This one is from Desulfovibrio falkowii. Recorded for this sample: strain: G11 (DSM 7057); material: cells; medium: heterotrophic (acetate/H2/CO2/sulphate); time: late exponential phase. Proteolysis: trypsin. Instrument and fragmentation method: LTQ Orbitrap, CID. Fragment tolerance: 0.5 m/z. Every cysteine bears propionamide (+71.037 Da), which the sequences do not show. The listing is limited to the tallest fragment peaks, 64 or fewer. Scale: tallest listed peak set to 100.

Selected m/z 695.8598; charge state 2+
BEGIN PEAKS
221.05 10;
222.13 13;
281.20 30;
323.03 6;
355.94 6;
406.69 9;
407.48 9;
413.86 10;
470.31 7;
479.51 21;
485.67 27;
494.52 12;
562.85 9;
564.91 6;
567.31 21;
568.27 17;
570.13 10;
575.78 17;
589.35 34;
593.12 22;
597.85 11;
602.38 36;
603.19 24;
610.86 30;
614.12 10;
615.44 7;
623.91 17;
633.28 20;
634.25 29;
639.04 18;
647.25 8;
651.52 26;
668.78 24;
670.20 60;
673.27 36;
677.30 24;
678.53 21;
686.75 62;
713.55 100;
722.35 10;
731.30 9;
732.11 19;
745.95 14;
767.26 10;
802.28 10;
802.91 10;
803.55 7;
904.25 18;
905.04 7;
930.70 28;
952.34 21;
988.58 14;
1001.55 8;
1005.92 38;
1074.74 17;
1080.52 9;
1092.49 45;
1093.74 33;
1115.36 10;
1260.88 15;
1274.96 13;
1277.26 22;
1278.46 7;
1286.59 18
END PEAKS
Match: LGQSTTVDKANEK (99%)
PTMs: none | Calculated monoisotopic mass: 1389.7100 Da | Share of listed intensity explained: 23% | Bond coverage: 7 of 12 | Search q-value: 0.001 | Observed mass: 1389.705 Da | Residues the ladder does not order: L1-G2, S4-T5, V7-D8, N11-K13
Annotated peaks:
y5+: 589.35
y7+: 803.55
y8+: 904.25
y10+: 1092.49
y11++: 610.86
b8+: 802.28
b9+: 930.70
b10+: 1001.55
y9-NH3+: 988.58
b3-H2O+: 281.20
b5-NH3+: 470.31
p-H2O++: 686.75